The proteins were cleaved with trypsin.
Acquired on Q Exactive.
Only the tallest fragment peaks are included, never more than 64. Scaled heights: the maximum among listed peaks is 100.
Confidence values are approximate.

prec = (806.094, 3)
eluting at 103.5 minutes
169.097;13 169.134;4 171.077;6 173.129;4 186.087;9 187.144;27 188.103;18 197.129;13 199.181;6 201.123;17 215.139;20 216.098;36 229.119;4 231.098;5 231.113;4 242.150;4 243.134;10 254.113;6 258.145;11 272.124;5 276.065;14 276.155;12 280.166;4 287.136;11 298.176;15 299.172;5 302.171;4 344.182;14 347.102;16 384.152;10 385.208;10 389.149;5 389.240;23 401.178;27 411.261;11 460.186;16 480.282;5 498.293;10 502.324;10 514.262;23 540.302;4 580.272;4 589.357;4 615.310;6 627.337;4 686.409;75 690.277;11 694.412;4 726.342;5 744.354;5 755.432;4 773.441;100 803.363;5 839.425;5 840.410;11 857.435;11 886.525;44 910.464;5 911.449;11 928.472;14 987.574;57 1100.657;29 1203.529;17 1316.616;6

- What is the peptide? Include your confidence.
  NTGQITELAGCDLLTISPSLLEK
Conf.: 99%

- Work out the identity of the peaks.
  276.155 = y2 | 389.240 = y3 | 502.324 = y4 | 589.357 = y5 | 686.409 = y6 | 773.441 = y7 | 886.525 = y8 | 987.574 = y9 | 1100.657 = y10 | 216.098 = b2 | 401.178 = b4 | 514.262 = b5 | 615.310 = b6 | 744.354 = b7 | 857.435 = b8 | 928.472 = b9 | 1203.529 = b12 | 1316.616 = b13 | 258.145 = y2-H2O | 755.432 = y7-H2O | 384.152 = b4-NH3 | 726.342 = b7-H2O | 839.425 = b8-H2O | 840.410 = b8-NH3 | 910.464 = b9-H2O | 911.449 = b9-NH3 | 188.103 = a2 | 173.129 = IS-CO internal | 186.087 = GQ internal | 187.144 = IT-CO internal | 197.129 = IT-H2O internal | 201.123 = IS internal | 215.139 = IT internal | 229.119 = DL internal | 231.098 = TE internal | 242.150 = QI internal | 243.134 = EL internal | 254.113 = SPS-H2O internal | 272.124 = SPS internal | 276.065 = GCD internal | 280.166 = ISP-H2O internal | 287.136 = TGQ internal | 298.176 = ISP internal | 299.172 = GQI internal | 302.171 = TIS internal | 344.182 = ITE internal | 347.102 = AGCD internal | 385.208 = ISPS internal | 389.149 = GCDL internal | 411.261 = PSLL internal | 540.302 = PSLLE internal

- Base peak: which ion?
  m/z 773.441 represents y7, namely the last 7 residues (SPSLLEK), charge 1+.

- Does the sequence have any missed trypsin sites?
  None.